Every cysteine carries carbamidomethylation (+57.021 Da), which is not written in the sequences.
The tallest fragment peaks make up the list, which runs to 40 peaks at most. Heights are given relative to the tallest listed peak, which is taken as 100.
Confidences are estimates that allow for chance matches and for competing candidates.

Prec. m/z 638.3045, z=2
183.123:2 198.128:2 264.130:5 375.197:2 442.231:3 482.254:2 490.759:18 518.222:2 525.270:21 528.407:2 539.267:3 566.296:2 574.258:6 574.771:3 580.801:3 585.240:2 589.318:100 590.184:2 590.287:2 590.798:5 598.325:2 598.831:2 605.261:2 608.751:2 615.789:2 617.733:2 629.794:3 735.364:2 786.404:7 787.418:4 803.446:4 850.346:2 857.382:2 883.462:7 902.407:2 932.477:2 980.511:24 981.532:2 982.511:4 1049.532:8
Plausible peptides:
1. KS[Phospho]PPPAKDEAR [99%]
Molecular formula: C51H87N16O20P
Calculated mass: 1274.6020 Da
Precursor error: -5.9 ppm
Explained intensity: 72%
Bonds covered: 4 of 10
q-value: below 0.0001
Protein match: NAD-dependent protein deacetylase sirtuin-2 (SIRT2, Q8IXJ6)
Protein's organism: Homo sapiens
Residues the ladder does not order: P4-D8, E9-R11
Fragment assignments: 375.197 y3; 442.231 y8++; 490.759 y9++; 525.270 y10-H3PO4++; 574.258 y10++; 589.318 prec-H3PO4++; 629.794 prec-NH3++; 883.462 y8; 932.477 b9-H3PO4; 980.511 y9; 1049.532 y10-H3PO4

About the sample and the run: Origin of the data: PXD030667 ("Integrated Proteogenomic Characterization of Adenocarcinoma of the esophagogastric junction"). The biological source of the sample is Homo sapiens. The protease here was trypsin. What were the spectra measured on? autoflex.